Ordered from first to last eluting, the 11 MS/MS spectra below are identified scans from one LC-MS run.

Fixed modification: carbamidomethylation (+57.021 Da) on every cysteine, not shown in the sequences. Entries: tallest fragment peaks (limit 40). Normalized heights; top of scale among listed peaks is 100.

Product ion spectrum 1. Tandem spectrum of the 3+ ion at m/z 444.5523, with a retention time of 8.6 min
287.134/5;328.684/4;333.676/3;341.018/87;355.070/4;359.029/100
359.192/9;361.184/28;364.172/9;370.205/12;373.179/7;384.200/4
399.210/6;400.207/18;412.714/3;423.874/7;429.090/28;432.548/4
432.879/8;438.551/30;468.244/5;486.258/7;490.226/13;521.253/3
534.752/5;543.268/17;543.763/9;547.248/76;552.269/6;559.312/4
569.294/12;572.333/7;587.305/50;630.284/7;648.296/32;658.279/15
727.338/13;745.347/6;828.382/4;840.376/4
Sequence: DLKETPTGEDAR (confidence 0.99)
Peaks accounted for:
m/z 361.184: y3
m/z 490.226: y4
m/z 547.248: y5
m/z 648.296: y6
m/z 745.347: y7
m/z 373.179: y7++
m/z 552.269: y10++
m/z 486.258: b4
m/z 587.305: b5
m/z 630.284: y6-H2O
m/z 727.338: y7-H2O
m/z 364.172: y7-H2O++
m/z 828.382: y8-H2O
m/z 543.268: y10-H2O++
m/z 543.763: y10-NH3++
m/z 468.244: b4-H2O
m/z 569.294: b5-H2O
m/z 333.676: b6-H2O++
m/z 384.200: b7-H2O++
m/z 412.714: b8-H2O++
m/z 534.752: b10-H2O++
m/z 559.312: a5
m/z 438.551: p-H2O+++
m/z 359.192: internal KET

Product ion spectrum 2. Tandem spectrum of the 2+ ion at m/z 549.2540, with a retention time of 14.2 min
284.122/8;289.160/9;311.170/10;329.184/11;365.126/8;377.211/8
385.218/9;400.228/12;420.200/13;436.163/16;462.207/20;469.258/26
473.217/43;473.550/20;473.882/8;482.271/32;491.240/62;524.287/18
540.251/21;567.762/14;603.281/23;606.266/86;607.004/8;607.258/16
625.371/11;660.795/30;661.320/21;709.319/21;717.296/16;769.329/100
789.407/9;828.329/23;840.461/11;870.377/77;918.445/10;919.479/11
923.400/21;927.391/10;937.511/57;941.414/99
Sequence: GVATYDAMNR (confidence 0.99)
Peaks accounted for:
m/z 289.160: y2
m/z 420.200: y3
m/z 491.240: y4
m/z 606.266: y5
m/z 769.329: y6
m/z 870.377: y7
m/z 941.414: y8
m/z 329.184: b4
m/z 923.400: b9
m/z 462.207: y8-H2O++
m/z 311.170: b4-H2O
m/z 540.251: p-H2O++

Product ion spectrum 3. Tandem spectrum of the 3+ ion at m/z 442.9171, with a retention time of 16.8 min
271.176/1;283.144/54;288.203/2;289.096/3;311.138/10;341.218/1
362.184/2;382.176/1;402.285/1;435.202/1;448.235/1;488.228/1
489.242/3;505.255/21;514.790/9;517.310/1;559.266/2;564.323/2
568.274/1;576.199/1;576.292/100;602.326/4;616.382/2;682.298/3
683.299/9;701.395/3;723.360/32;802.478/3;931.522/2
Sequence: AQVPESVVDKVR (confidence 0.90)
Peaks accounted for:
m/z 402.285: y3
m/z 517.310: y4
m/z 616.382: y5
m/z 802.478: y7
m/z 931.522: y8
m/z 514.790: y9++
m/z 564.323: y10++
m/z 271.176: a3
Probable co-eluting peptide: YFAGCIR/2 at m/z 443.72, with y2 288.203, b2 311.138, b3 382.176, y3 448.235, y4 505.255, y5 576.292, y6 723.360

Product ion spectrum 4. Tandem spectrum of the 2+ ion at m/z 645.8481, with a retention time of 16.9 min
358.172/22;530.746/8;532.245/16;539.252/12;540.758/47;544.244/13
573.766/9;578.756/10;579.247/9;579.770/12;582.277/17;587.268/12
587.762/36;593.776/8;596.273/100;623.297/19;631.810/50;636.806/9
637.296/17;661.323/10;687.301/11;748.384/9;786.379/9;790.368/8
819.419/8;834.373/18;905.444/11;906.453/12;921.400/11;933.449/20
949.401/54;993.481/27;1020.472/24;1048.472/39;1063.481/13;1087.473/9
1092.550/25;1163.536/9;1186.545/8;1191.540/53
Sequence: VVVSSATIETER (confidence 0.90)
Peaks accounted for:
m/z 748.384: y6
m/z 819.419: y7
m/z 906.453: y8
m/z 993.481: y9
m/z 1092.550: y10

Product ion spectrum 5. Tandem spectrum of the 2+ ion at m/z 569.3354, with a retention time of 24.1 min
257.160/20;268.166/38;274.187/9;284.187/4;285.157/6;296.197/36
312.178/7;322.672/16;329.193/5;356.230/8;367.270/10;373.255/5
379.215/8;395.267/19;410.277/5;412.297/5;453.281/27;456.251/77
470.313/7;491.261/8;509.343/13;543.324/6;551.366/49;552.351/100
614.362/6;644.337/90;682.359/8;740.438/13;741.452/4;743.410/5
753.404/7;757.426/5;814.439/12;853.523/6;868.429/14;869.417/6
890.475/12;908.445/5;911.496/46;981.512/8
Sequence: LLPGLPATEAR (confidence 0.90)
Peaks accounted for:
m/z 644.337: y6
m/z 322.672: y6++
m/z 757.426: y7
m/z 379.215: y7++
m/z 814.439: y8
m/z 911.496: y9
m/z 456.251: y9++
m/z 268.166: internal LPG

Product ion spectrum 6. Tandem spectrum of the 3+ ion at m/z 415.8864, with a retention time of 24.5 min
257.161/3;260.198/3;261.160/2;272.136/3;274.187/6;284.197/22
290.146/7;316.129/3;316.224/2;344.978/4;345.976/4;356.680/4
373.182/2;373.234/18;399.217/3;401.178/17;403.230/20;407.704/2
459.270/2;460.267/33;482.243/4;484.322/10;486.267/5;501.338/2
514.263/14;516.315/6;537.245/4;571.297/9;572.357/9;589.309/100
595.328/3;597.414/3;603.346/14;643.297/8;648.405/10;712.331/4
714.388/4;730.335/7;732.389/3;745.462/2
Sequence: RDELESLLDR (confidence 0.99)
Peaks accounted for:
m/z 290.146: y2
m/z 403.230: y3
m/z 516.315: y4
m/z 603.346: y5
m/z 732.389: y6
m/z 272.136: b2
m/z 401.178: b3
m/z 514.263: b4
m/z 730.335: b6
m/z 712.331: b6-H2O
m/z 373.182: a3
m/z 486.267: a4

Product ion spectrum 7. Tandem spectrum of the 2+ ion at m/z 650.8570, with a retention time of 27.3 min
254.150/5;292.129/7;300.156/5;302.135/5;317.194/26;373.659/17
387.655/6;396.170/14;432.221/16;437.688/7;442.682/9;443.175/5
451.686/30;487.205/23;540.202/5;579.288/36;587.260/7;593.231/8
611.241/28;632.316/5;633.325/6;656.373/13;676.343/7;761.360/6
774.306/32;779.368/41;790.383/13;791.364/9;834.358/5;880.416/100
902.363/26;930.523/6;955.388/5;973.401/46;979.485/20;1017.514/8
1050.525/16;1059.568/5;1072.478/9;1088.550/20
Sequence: VLANLNSWVER (confidence 0.90)
Peaks accounted for:
m/z 676.343: y5
m/z 790.383: y6
m/z 1017.514: y8
m/z 1088.550: y9
Probable co-eluting peptide: TGHEDAYQAVTEAFDAAR/3 at m/z 651.30, with y3 317.194, y4 432.221, b5 540.202, y5 579.288, b6 611.241, b7 774.306, y7 779.368, y8 880.416, b8 902.363, b9 973.401, y9 979.485, y10 1050.525

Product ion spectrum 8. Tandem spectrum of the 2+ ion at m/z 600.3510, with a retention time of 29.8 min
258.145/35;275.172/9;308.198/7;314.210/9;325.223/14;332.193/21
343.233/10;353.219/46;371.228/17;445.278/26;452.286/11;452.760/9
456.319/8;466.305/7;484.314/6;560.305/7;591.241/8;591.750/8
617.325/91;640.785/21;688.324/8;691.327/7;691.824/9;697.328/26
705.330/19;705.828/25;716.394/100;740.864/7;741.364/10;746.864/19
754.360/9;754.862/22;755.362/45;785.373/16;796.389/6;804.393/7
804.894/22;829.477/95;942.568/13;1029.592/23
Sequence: GLSILVGDIGAGK (confidence 0.99)
Peaks accounted for:
m/z 275.172: y3
m/z 332.193: y4
m/z 445.278: y5
m/z 560.305: y6
m/z 617.325: y7
m/z 716.394: y8
m/z 829.477: y9
m/z 942.568: y10
m/z 1029.592: y11
m/z 258.145: b3
m/z 371.228: b4
m/z 484.314: b5
m/z 353.219: b4-H2O
m/z 466.305: b5-H2O
m/z 343.233: a4
m/z 456.319: a5
m/z 314.210: internal LSI

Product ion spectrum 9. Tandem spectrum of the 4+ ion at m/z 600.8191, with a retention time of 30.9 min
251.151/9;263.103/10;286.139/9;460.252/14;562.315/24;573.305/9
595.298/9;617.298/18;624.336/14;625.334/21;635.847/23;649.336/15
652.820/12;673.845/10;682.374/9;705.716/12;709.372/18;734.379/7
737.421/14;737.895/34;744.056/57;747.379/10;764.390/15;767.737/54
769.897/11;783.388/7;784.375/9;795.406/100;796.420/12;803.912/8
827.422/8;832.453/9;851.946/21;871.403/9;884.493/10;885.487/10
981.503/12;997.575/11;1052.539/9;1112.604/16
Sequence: VADAVARPEEIHDLFLYASGVK (confidence 0.90)
Peaks accounted for:
m/z 624.336: y6
m/z 737.421: y7
m/z 884.493: y8
m/z 997.575: y9
m/z 1112.604: y10
m/z 625.334: y11++
m/z 573.305: y15+++
m/z 705.716: y19+++
m/z 744.056: y20+++
m/z 767.737: y21+++
m/z 286.139: b3

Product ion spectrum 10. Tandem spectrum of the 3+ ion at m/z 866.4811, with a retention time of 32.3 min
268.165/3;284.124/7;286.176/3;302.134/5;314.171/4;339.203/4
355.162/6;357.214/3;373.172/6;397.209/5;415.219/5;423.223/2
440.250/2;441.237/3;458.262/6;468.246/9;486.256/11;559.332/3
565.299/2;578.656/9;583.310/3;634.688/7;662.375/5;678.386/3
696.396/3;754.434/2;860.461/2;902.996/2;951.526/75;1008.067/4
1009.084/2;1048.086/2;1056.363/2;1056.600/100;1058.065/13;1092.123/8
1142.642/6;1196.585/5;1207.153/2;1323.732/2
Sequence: LAETAPIPAPEALPAAPLSLDEVRR (confidence 0.90)
Peaks accounted for:
m/z 559.332: y4
m/z 1323.732: y12
m/z 662.375: y12++
m/z 754.434: y14++
m/z 902.996: y17++
m/z 951.526: y18++
m/z 1008.067: y19++
m/z 1056.600: y20++
m/z 1092.123: y21++
m/z 1142.642: y22++
m/z 1207.153: y23++
m/z 314.171: b3
m/z 415.219: b4
m/z 486.256: b5
m/z 583.310: b6
m/z 696.396: b7
m/z 1048.086: y20-NH3++
m/z 397.209: b4-H2O
m/z 468.246: b5-H2O
m/z 565.299: b6-H2O
m/z 678.386: b7-H2O
m/z 286.176: a3
m/z 458.262: a5
m/z 284.124: internal AET-H2O
m/z 302.134: internal AET
m/z 373.172: internal AETA

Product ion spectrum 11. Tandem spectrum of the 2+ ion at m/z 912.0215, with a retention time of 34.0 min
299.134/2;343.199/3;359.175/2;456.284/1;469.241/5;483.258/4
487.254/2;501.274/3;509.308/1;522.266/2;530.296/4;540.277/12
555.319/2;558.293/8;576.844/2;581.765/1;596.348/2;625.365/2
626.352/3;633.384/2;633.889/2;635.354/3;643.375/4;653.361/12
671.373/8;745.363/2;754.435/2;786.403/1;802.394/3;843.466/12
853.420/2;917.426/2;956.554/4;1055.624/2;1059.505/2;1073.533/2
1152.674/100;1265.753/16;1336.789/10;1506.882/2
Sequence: GSATGLALPVLPTAAVASAR (confidence 0.90)
Peaks accounted for:
m/z 843.466: y9
m/z 956.554: y10
m/z 1055.624: y11
m/z 1152.674: y12
m/z 576.844: y12++
m/z 1265.753: y13
m/z 633.384: y13++
m/z 1336.789: y14
m/z 1506.882: y16
m/z 487.254: b6
m/z 558.293: b7
m/z 671.373: b8
m/z 299.134: b4-H2O
m/z 469.241: b6-H2O
m/z 540.277: b7-H2O
m/z 653.361: b8-H2O
m/z 530.296: a7
m/z 643.375: a8
m/z 343.199: internal ATGL
m/z 633.889: y13++ isotope

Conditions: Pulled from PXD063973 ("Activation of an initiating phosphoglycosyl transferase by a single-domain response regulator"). organism=Myxococcus xanthus DK 1622. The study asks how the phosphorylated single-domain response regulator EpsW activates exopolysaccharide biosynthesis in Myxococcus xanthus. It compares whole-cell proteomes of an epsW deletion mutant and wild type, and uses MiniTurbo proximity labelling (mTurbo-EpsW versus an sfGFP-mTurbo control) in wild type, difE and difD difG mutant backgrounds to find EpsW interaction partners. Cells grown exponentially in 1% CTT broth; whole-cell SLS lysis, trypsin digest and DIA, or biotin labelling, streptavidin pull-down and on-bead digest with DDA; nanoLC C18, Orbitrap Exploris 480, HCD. Sample conditions: strain: DK1622 background; material: cells. The digesting enzyme was trypsin. Acquired on Orbitrap Exploris 480 with HCD.